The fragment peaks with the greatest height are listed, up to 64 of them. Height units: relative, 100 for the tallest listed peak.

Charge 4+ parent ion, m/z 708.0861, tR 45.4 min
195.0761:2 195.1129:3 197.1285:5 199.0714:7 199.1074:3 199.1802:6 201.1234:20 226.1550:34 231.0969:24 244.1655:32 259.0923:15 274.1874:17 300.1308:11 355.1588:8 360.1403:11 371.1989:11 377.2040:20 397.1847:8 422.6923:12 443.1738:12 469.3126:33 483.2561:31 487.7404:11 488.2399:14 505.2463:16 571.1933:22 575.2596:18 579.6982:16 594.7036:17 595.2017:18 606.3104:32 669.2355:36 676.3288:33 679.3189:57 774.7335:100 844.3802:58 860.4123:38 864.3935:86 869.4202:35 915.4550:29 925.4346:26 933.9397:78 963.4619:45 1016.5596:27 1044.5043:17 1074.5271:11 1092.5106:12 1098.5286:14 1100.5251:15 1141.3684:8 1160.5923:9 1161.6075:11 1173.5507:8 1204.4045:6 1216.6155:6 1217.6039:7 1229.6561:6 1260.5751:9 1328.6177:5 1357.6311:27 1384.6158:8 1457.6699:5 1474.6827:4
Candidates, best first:
- KPAADPEERIDEIDGTEVEETQTEK 0.90
PTMs: none | Theoretical neutral mass: 2828.3200 Da | Intensity explained: 38% | Source protein: Zinc finger CCCH domain-containing protein 8 (Zc3h8, Q9JJ48) | Residues: 18-42 | Taxon: Mus musculus
Identified fragments: 226.1550 is b2 | 355.1588 is PAAD internal | 360.1403 is EET internal | 377.2040 is y3 | 483.2561 is b5 | 488.2399 is y4-NH3 | 606.3104 is y5 | 676.3288 is b12(2+) | 860.4123 is b16-H2O(2+) | 864.3935 is y7 | 869.4202 is b16(2+) | 925.4346 is b17-NH3(2+) | 933.9397 is b17(2+) | 963.4619 is y8 | 1092.5106 is y9

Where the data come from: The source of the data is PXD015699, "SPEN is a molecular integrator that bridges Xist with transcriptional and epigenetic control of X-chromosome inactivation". The sample was prepared from Mus musculus. Conditions of this sample: material: nuclear extract; extract: GFP-trap immunoprecipitate. The protease here was trypsin. Instrument and fragmentation method: Q Exactive HF-X, HCD.